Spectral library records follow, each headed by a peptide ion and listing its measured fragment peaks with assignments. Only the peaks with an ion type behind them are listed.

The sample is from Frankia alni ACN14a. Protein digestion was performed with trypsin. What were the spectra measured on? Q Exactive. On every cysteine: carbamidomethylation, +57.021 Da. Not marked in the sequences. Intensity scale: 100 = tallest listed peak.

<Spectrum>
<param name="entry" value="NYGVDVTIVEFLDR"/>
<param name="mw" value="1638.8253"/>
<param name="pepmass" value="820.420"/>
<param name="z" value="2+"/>
<m_z>120.081 136.076 173.129 175.119 201.123 221.092 250.119 261.087 272.125 278.114 290.147 318.109 335.135 403.232 406.209 417.175 434.204 435.188 532.205 549.232 550.301 631.272 679.342 778.410 891.495 992.542 1091.611 1206.639 1305.708 1362.728</m_z>
<rel>5 38 7 49 7 5 100 12 8 88 6 10 70 6 6 4 6 10 9 9 21 5 20 42 31 81 35 91 18 68</rel>
<ion>"imm F" "imm Y" "internal VT-CO" "y1" "internal VT" "internal YG" "a2" "b2-NH3" "internal GVD" "b2" "y2" "b3-NH3" "b3" "y3" "a4" "b4-NH3" "b4" "internal YGVD" "b5-NH3" "b5" "y4" "b6-NH3" "y5" "y6" "y7" "y8" "y9" "y10" "y11" "y12"</ion>
</Spectrum>
Assignment confidence: 99%

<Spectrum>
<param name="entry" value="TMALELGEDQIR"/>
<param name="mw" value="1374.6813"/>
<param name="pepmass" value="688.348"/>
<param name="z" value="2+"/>
<m_z>101.071 157.133 175.119 185.128 205.101 215.139 233.095 243.134 286.121 288.202 304.132 314.171 389.223 416.262 417.214 531.288 546.260 717.353 830.437 941.470 959.479 1072.564 1143.602</m_z>
<rel>6 17 27 19 65 7 83 13 5 5 77 10 5 25 8 16 6 100 75 11 66 34 53</rel>
<ion>"imm Q" "internal AL-CO" "y1" "internal AL" "a2" "internal LE-CO" "b2" "internal LE" "b3-H2O" "y2" "b3" "internal ALE" "a4" "y3" "b4" "y4" "b5" "y6" "y7" "y8-H2O" "y8" "y9" "y10"</ion>
</Spectrum>
Assignment confidence: 99%

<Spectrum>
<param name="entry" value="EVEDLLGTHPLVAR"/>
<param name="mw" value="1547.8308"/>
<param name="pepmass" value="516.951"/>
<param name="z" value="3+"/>
<m_z>110.072 175.119 201.124 211.107 227.066 229.118 245.077 296.134 340.150 346.714 358.162 425.749 455.177 473.284 482.292 538.832 555.362 596.346 651.862 692.421 793.467 850.490 963.574</m_z>
<rel>27 28 72 23 9 17 29 10 11 23 11 34 22 7 36 13 100 15 10 19 7 39 10</rel>
<ion>"imm H" "y1" "a2" "b2-H2O" "internal ED-H2O" "b2" "internal ED" "internal GTH" "b3-H2O" "y6++" "b3" "y8++" "b4-H2O" "y9-H2O++" "y9++" "y10++" "y5" "y11++" "y12-H2O++" "y6" "y7" "y8" "y9"</ion>
</Spectrum>
Assignment confidence: 99%

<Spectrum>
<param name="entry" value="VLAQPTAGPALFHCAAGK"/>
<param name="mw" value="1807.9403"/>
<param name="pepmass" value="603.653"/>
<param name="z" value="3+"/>
<m_z>129.102 171.113 181.097 185.165 199.108 200.103 204.135 213.160 275.170 284.196 327.168 506.239 536.273 564.784 600.303 643.299 650.827 690.347 699.355 754.376 790.367 903.449 1071.541 1128.560 1199.601 1397.693</m_z>
<rel>11 21 18 100 19 34 16 90 11 23 12 18 17 26 24 25 13 12 69 11 33 16 30 31 20 12</rel>
<ion>"y1-H2O" "internal PT-CO" "internal PT-H2O" "a2" "internal PT" "internal AQ" "y2" "b2" "y3" "b3" "internal QPT" "y5" "y10++" "y11++" "y12++" "y6" "y13++" "y14-H2O++" "y14++" "y15-H2O++" "y7" "y8" "y10" "y11" "y12" "y14"</ion>
</Spectrum>
Assignment confidence: 99%

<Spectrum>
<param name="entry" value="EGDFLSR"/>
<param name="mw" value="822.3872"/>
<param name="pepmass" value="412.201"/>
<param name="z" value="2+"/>
<m_z>84.045 86.097 88.040 102.055 112.088 120.081 145.061 158.093 159.076 169.061 173.056 175.119 235.108 244.141 245.125 261.655 262.151 263.103 284.088 357.224 375.235 431.157 522.304 637.330 694.351</m_z>
<rel>8 18 9 11 2 100 3 3 2 15 2 21 15 2 6 4 79 3 10 4 57 2 18 5 2</rel>
<ion>"imm E-H2O" "imm L/I" "imm D" "a1" "imm R-NH3" "imm F" "internal GD-CO" "y1-NH3" "a2" "b2-H2O" "internal GD" "y1" "internal DF-CO" "y2-H2O" "y2-NH3" "y4++" "y2" "internal DF" "b3-H2O" "y3-H2O" "y3" "b4-H2O" "y4" "y5" "y6"</ion>
</Spectrum>
Assignment confidence: 99%

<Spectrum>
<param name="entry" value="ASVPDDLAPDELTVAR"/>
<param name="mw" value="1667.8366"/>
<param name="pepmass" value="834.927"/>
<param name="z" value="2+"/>
<m_z>159.077 175.119 185.092 213.087 229.118 240.134 246.156 300.156 328.114 344.145 345.225 441.198 446.276 512.235 559.356 609.288 680.323 688.398 706.358 803.426 900.479 971.517 1084.600 1199.630 1314.657 1411.706</m_z>
<rel>3 5 3 9 2 9 3 3 42 2 2 15 3 20 4 3 3 11 8 3 100 39 11 10 8 24</rel>
<ion>"b2" "y1" "internal PD-CO" "internal PD" "internal DL" "b3-H2O" "y2" "internal DLA" "internal PDD" "internal DDL" "y3" "internal PDDL" "y4" "internal PDDLA" "y5" "internal PDDLAP" "b7-H2O" "y6" "y13++" "y7" "y8" "y9" "y10" "y11" "y12" "y13"</ion>
</Spectrum>
Assignment confidence: 99%